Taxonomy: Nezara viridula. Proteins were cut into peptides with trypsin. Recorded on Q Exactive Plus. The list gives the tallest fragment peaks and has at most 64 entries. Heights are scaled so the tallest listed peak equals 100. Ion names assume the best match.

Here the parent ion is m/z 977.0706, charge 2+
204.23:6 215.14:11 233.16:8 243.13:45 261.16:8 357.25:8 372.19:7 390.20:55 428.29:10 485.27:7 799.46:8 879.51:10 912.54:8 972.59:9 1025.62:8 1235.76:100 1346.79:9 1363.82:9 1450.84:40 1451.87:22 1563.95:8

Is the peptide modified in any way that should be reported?
Negative.

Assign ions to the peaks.
357.25 y3 +PLK, 428.29 y4 +A, 799.46 y7 +ELE, 912.54 y8 +L, 1025.62 y9 +L, 1235.76 y11 +PI, 1363.82 y12 +Q, 1450.84 y13 +S, 1563.95 y14 +L, 243.13 b2 +EL, 390.20 b3 +F, 1346.79 y12-NH3, 372.19 b3-H2O, 485.27 b4-H2O, 215.14 a2, 233.16 internal LF-CO, 261.16 internal LF

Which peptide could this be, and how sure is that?
ELFLSQPILLELEAPLK (confidence 0.99)

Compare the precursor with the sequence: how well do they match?
Since the calculated m/z is 977.0690, the error works out to +1.7 ppm.